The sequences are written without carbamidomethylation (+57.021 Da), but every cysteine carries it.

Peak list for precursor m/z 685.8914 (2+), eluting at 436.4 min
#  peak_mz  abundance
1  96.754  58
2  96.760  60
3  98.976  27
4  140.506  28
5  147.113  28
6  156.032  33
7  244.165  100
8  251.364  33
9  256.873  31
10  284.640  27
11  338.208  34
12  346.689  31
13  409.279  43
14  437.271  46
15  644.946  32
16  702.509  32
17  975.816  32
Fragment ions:
| m/z | ion |
|---|---|
| 147.113 | y(1) +K |
| 244.165 | y(2) +P |
| 338.208 | b(3) +[Gln->pyro-Glu]-QLL |
| 437.271 | b(4) +V |
| 409.279 | a(4) |
Proposed peptides:
#1 [Gln->pyro-Glu]-QLLVFIGEMIPK (0.90)
Modified residues: cyclisation to pyroglutamate on the N-terminus | Theoretical neutral mass: 1369.7679 Da | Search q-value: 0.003 | Measured neutral mass: 1369.768 Da

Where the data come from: The sample was prepared from Trichoplax sp. H2. Sample details: material: whole animals. Proteolysis: trypsin. Instrument: Q Exactive (fragmentation by HCD).